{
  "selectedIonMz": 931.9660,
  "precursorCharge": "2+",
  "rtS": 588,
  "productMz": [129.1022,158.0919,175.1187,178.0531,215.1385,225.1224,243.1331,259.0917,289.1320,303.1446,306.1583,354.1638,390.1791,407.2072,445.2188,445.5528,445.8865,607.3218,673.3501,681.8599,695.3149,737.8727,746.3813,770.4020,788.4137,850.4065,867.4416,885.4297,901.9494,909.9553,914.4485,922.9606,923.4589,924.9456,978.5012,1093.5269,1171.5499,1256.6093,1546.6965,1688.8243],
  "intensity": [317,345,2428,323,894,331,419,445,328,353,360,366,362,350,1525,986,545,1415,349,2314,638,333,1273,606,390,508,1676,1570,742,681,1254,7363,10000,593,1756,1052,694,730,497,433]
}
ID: ELEELRDKNESLTMR
Match confidence: near certain
Could also be: none close
Monoisotopic mass: 1861.9204 Da
Mass error: -1.6 ppm
Bond coverage: 11 of 14
Species: Homo sapiens
Observed mass: 1861.917 Da
Residues the ladder does not order: L5-R6, N9-E10, S11-L12
Fragment ions:
y1: 175.1187
y2: 306.1583
y3: 407.2072
y5: 607.3218
y7: 850.4065
y8: 978.5012
y9: 1093.5269
y11²⁺: 681.8599
y12²⁺: 746.3813
y14²⁺: 867.4416
b2: 243.1331
b6: 770.4020
b7: 885.4297
b10: 1256.6093
b14: 1688.8243
y1-NH3: 158.0919
y2-NH3: 289.1320
y3-NH3: 390.1791
y11-NH3²⁺: 673.3501
y12-NH3²⁺: 737.8727
b2-H2O: 225.1224
b3-H2O: 354.1638
a2: 215.1385
prec-H2O²⁺: 922.9606
prec-NH3²⁺: 923.4589
int. EE: 259.0917

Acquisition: Species of origin: Homo sapiens. WRNIP1 was immunoprecipitated from human clear cell renal cell carcinoma 786-O cells, treated with the proteasome inhibitor MG132, to identify its binding partners by mass spectrometry. Experimental condition: strain: 786-O; material: cell lysate immunoprecipitate; health: clear cell renal cell carcinoma; treatment: MG132; time: 6 h; extract: anti-WRNIP1 immunoprecipitation. Digestion: trypsin. Note that the data were acquired on Q Exactive HF with HCD fragmentation.